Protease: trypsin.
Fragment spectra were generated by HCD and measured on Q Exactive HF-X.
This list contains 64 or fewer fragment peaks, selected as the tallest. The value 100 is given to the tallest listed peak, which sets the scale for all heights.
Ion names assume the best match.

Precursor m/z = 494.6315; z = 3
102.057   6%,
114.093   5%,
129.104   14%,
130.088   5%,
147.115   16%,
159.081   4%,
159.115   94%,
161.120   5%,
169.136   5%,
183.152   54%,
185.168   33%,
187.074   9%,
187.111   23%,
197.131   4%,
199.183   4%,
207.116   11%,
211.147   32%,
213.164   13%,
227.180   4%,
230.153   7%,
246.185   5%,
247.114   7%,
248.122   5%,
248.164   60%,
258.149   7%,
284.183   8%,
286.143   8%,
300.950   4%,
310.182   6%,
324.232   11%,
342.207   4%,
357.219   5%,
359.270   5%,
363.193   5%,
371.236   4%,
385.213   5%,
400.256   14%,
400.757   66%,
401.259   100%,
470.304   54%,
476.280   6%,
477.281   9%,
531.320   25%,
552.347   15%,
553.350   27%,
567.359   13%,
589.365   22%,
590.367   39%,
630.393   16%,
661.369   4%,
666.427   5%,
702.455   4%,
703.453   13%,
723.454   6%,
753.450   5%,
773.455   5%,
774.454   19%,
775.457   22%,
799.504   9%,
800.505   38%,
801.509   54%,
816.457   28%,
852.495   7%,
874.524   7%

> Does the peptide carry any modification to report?
Nope.

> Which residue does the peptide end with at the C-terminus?
Residue: lysine (K).

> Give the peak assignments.
b4 = 470.304 | y8 = 816.457 | y5 = 531.320 | y6 = 630.393 | y1 = 147.115 | y1-H2O = 129.104 | b5 = 567.359 | b5++ = 284.183 | b8 = 852.495 | b2 = 258.149 | a2 = 230.153 | immonium E = 102.057 | b7 = 723.454 | b6 = 666.427 | y2 = 246.185 | y3 = 359.270 | y1-NH3 = 130.088 | b3 = 371.236

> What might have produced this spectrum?
KEIVPVGEVGDLVK, 99%

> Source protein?
DUF2187 domain-containing protein (BTBSAS_40124, A0A1D2K490, Brochothrix thermosphacta), residues 5 to 18.

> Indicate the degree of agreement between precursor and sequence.
The calculated m/z is 494.6240, so the error is +15.2 ppm.

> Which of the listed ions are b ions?
b2, b3, b4, b5, b6, b7 and b8.